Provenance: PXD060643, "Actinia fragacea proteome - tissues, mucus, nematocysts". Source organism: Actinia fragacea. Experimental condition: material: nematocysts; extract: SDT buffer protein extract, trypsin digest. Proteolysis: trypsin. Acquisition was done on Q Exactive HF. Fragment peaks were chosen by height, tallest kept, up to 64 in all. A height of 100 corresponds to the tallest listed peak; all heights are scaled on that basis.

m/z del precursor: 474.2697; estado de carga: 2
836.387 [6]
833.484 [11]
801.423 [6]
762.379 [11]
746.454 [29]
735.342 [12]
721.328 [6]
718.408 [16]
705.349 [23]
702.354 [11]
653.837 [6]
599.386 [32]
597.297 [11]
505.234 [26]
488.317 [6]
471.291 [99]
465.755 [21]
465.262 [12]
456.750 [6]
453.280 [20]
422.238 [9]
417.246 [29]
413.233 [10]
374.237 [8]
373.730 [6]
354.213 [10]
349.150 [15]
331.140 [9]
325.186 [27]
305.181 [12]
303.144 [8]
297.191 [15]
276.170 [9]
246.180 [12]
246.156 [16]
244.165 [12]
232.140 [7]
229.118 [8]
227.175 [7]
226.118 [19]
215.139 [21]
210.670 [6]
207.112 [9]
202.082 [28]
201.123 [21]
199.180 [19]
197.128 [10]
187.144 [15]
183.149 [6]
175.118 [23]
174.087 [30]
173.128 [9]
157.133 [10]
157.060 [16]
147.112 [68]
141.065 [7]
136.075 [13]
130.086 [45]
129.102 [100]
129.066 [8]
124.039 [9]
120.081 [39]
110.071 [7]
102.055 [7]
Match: NSFKPGAVK
Estimated confidence: almost certain, 99%
PTMs: none | Elemental formula: C43H70N12O12 | Error: +1.3 ppm | Matched intensity: 60% | Cleavages seen: 7 of 8 | Protein match: Myophilin-like isoform X1 (LOC116302598, A0A6P8IMJ4) | Residues: 70-78 | Measured neutral mass: 946.525 Da | Order taken from the database: G6-A7
Peak annotations: 147.112 (y_1) | 246.180 (y_2) | 374.237 (y_4) | 471.291 (y_5) | 599.386 (y_6) | 746.454 (y_7) | 373.730 (y_7(2+)) | 833.484 (y_8) | 417.246 (y_8(2+)) | 202.082 (b_2) | 349.150 (b_3) | 702.354 (b_7) | 801.423 (b_8) | 129.102 (y_1-H2O) | 130.086 (y_1-NH3) | 331.140 (b_3-H2O) | 174.087 (a_2) | 465.262 (precursor-H2O(2+)) | 465.755 (precursor-NH3(2+)) | 129.066 (int(GA)) | 226.118 (int(PGA)) | 276.170 (int(FK)) | 325.186 (int(PGAV)) | 354.213 (int(KPGA)) | 120.081 (imm F)